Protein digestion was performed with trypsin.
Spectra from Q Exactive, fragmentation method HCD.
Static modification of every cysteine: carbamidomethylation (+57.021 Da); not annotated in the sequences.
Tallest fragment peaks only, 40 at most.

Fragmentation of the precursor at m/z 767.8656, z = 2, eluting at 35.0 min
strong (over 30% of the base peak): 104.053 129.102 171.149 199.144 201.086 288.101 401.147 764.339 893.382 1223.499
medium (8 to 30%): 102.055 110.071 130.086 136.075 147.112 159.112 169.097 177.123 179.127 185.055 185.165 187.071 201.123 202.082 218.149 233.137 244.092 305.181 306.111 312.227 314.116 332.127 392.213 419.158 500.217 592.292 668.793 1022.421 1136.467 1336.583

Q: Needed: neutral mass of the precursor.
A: 1533.717 Da; that is (m/z − 1.00728) times 2.

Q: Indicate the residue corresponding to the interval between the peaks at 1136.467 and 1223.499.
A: Measured gap 87.032 versus residue mass 87.032: a match to serine (S).

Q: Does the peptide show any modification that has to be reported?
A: None to report.

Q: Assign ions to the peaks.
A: y1 +K = 147.11, y2 +A = 218.15, y3 +S = 305.18, y4 +S = 392.21, y6 +AE = 592.29, y8 +GD = 764.34, y9 +E = 893.38, y10 +E = 1022.42, y11 +N = 1136.47, y12 +S = 1223.50, y13 +L = 1336.58, y13 2+ = 668.79, b2 +VV = 199.14, b3 +L = 312.23, y1-H2O = 129.10, y1-NH3 = 130.09, y2-NH3 = 201.12, a2 = 171.15, internal EG = 187.07, internal AE = 201.09, internal SN = 202.08, internal NE = 244.09, imm. E = 102.06

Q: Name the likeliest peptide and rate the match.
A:
- VVLSNEEGDAESSAK	0.99

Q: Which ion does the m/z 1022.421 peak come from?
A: m/z 1022.421 corresponds to y10, i.e. the last 10 residues (EEGDAESSAK), charge 1+.

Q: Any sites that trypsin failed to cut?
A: None were missed.

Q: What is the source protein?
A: Immunoglobulin I-set domain containing protein (Bm2092, A0A4E9FFJ6), residues 4019 to 4033 (other genes whose proteins hold it: 1).

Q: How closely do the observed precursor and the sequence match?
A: theoretical_mz=767.8652; error=+0.5 ppm.